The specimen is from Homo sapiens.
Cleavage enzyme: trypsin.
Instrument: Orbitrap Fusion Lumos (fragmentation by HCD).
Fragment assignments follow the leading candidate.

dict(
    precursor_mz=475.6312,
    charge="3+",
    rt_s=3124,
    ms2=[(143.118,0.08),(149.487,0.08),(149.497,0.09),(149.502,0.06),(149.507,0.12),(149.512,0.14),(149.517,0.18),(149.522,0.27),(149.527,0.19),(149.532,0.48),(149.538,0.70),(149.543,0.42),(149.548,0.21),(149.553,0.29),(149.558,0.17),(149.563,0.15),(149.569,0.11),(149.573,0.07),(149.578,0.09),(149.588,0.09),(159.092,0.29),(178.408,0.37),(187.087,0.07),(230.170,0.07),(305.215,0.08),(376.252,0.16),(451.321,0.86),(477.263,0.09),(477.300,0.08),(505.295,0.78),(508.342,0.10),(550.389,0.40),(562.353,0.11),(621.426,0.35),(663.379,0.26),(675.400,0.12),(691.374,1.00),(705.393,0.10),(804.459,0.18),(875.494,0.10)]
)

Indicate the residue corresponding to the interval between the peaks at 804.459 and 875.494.
With a residue mass of 71.037, alanine (A) matches the gap of 71.035.

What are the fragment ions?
[(159.092, "Imm-W"), (305.215, "whole tag"), (376.252, "b1"), (451.321, "y1"), (477.300, "a2"), (505.295, "b2"), (550.389, "y2"), (621.426, "y3"), (663.379, "a3"), (691.374, "b3"), (804.459, "b4"), (875.494, "b5")]

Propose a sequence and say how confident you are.
(tmtpro)-AEWLAVK(tmtpro)
Posterior probability: 99%

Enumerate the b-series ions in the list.
b1, b2, b3, b4 and b5.